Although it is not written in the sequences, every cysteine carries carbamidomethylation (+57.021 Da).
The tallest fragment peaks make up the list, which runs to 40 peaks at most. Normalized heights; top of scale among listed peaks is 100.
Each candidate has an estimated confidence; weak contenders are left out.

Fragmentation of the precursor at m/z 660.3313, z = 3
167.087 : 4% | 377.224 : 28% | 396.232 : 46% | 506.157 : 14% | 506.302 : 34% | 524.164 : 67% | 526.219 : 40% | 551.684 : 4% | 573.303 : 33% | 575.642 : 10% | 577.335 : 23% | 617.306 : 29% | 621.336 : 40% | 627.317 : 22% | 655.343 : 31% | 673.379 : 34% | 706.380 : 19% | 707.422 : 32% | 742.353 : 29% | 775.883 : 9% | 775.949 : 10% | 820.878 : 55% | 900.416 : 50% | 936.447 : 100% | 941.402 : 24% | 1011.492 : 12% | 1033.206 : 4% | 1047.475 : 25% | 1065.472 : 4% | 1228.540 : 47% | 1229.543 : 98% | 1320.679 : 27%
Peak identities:
506.30 → y4
577.34 → y5
617.31 → y16+++
706.38 → y6
775.88 → y13-H2O++
936.45 → y8
1047.48 → y9-H2O
1065.47 → y9
1228.54 → y10
ID: EIPANIIYEDDEALAFR
Conf.: probable, 90%
PTMs: none
Precursor mass error: +1.9 ppm
Share of listed intensity explained: 29%
Protein match: Uncharacterized protein (CHLRE_06g273000v5, A8HVN9)
Location: 30-46
Organism: Chlamydomonas reinhardtii
Precursor neutral mass: 1977.972 Da

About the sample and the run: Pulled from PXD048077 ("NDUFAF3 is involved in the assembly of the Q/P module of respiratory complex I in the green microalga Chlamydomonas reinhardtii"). In terms of species, the sample is from Chlamydomonas reinhardtii. Recorded for this sample: material: purified mitochondria; extract: immunoprecipitation eluate. The peptides come from proteins digested with trypsin. Acquisition instrument: Q Exactive.